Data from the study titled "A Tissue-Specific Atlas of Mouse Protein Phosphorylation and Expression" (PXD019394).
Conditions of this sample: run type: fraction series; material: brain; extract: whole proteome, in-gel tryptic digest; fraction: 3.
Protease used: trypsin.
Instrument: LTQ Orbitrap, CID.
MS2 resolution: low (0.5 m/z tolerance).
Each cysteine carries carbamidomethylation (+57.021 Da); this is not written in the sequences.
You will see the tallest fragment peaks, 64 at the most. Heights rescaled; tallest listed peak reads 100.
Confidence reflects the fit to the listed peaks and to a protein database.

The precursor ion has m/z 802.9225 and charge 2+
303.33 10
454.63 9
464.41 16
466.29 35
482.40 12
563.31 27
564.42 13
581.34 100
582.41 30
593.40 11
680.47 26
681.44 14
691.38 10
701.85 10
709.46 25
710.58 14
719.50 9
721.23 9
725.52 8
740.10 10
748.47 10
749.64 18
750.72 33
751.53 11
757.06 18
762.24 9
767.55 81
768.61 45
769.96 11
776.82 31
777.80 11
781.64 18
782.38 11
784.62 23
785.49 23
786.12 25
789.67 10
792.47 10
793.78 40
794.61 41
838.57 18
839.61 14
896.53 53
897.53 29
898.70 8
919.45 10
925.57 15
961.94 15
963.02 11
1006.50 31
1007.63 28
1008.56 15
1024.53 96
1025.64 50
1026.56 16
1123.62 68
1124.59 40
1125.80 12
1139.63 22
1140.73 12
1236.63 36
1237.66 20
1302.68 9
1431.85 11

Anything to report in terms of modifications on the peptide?
No modification to report.

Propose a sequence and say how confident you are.
GPTLLVQESVDYQR
Confidence: highly likely
Alternatives: n/a

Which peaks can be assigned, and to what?
| m/z | ion |
|---|---|
| 581.34 | y4 |
| 1024.53 | y8 |
| 767.55 | y6 |
| 1123.62 | y9 |
| 896.53 | y7 |
| 1025.64 | y8 isotope |
| 768.61 | y6 isotope |
| 1124.59 | y9 isotope |
| 793.78 | prec-H2O++ |
| 1236.63 | y10 |
| 466.29 | y3 |
| 582.41 | y4 isotope |
| 897.53 | y7 isotope |
| 563.31 | y4-H2O or b6-H2O |
| 680.47 | y5 |
| 709.46 | b7 |
| 1139.63 | b11 |
| 1237.66 | y10 isotope |
| 838.57 | b8 |
| 464.41 | b5-H2O |
| 925.57 | b9 |
| 681.44 | y5 isotope |
| 710.58 | b7 isotope |
| 1140.73 | b11 isotope |
| 482.40 | b5 |
| 303.33 | y2 |
| 691.38 | b7-H2O |
| 1302.68 | b12 |

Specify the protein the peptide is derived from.
A-kinase anchor protein SPHKAP (Sphkap, Q6NSW3), residues 1346 to 1359.

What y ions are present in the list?
y2, y3, y4, y5, y6, y7, y8, y9 and y10.

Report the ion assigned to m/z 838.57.
m/z 838.57, ion b8, the first 8 residues (GPTLLVQE), charge 1+.

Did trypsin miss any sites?
Zero.